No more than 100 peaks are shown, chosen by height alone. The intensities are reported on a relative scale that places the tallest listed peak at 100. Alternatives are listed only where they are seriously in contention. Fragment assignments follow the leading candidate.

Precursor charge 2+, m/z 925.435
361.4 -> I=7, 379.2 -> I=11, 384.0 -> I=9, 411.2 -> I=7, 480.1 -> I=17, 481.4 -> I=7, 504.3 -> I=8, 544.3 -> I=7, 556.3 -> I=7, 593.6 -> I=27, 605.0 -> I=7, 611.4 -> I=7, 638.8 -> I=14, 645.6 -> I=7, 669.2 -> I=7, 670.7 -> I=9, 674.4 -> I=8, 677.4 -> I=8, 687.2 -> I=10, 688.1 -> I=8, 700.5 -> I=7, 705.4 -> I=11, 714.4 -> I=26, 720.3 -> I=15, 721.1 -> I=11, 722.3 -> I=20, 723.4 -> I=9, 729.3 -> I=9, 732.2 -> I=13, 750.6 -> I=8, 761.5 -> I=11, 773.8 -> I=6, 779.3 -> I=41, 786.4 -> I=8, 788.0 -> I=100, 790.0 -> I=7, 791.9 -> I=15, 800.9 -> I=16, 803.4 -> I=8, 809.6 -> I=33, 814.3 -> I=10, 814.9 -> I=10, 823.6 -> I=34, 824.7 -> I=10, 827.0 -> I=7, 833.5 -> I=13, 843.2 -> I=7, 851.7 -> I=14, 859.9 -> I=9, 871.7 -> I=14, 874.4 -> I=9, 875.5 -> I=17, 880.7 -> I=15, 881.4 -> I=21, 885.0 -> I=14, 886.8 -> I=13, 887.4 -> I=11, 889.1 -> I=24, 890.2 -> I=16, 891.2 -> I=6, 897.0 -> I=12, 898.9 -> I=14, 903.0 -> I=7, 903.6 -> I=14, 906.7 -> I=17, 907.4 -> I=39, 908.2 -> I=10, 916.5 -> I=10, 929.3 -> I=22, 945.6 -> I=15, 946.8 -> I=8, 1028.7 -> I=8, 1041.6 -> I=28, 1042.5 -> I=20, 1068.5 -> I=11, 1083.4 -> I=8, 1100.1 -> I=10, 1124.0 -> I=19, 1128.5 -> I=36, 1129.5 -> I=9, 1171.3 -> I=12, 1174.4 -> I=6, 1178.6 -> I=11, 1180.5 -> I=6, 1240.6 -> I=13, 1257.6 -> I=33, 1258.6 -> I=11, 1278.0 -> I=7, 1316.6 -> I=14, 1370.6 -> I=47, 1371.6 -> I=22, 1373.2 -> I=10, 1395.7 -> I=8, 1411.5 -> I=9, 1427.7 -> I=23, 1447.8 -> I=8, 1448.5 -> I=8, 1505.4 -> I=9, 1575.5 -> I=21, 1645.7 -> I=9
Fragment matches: 480.1 (y5), 722.3 (y7), 809.6 (y8), 786.4 (y15^2), 687.2 (b6), 1041.6 (b9), 1128.5 (b10), 1257.6 (b11), 1370.6 (b12), 1427.7 (b13), 714.4 (b13^2), 788.0 (b14^2), 1645.7 (b15), 823.6 (b15^2), 669.2 (b6-18), 1240.6 (b11-17), 916.5 (prec-18^2), 723.4 (y7 isotope), 1042.5 (b9 isotope), 1129.5 (b10 isotope), 1258.6 (b11 isotope)
Sequences that fit:
1. DYAEAHLQLSELGFADA [99%]
Modified residues: none
Elemental formula: C82H120N20O29
Monoisotopic mass: 1848.8530 Da
Explained intensity: 35%
Bonds covered: 9 of 16
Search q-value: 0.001
From protein: L-ascorbate peroxidase (KP509_32G016300, A0A8T2QRY4)
Position in protein: 233-249
Observed mass: 1848.855 Da
Order not shown by the fragments: D1-Y2, A3-H6, L7-L9, D16-A17

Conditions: Sample: Ceratopteris richardii. The sample: run type: fraction series; material: frond extract; extract: native extract, size exclusion chromatography. Protein cleavage by trypsin. Data acquired on Orbitrap Fusion. The fragment scans are low resolution (about ±0.5 m/z).